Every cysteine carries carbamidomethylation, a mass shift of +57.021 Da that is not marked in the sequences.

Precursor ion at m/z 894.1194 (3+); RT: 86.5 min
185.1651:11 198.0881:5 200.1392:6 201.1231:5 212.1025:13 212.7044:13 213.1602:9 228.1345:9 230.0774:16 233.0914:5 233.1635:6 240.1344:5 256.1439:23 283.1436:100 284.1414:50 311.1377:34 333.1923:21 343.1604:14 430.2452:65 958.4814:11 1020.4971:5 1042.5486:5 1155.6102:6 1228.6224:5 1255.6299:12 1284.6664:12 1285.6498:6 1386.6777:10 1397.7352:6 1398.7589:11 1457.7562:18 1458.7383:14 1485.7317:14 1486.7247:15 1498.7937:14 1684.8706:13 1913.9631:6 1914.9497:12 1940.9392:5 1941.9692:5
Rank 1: YFLDNITEWTLELDRGQGVPWK - fairly high
Molecular formula: C125H182N30O36
Calculated mass: 2679.3333 Da
Share of listed intensity explained: 54%
Residues the ladder does not order: Y1-F2, L3-I6, T7-E8, D14-V19, W21-K22
Identified fragments:
200.1392  int NI-28
228.1345  int NI
230.0774  int DN
283.1436  a2
311.1377  b2
333.1923  y2
343.1604  int LDN
430.2452  y3
1042.5486  y9
1155.6102  y10
1284.6664  y11
1397.7352  y12
1498.7937  y13
1684.8706  y14
1914.9497  y16

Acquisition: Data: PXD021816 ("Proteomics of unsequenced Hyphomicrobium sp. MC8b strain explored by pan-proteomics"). Sample species: Hyphomicrobium sp. MC8b. The sample: strain: MC8b; material: cells; medium: mineral minimal medium; time: exponential phase; genome: PRJEB40967. Digest: trypsin. The mass spectrometer used for acquisition was Q Exactive HF.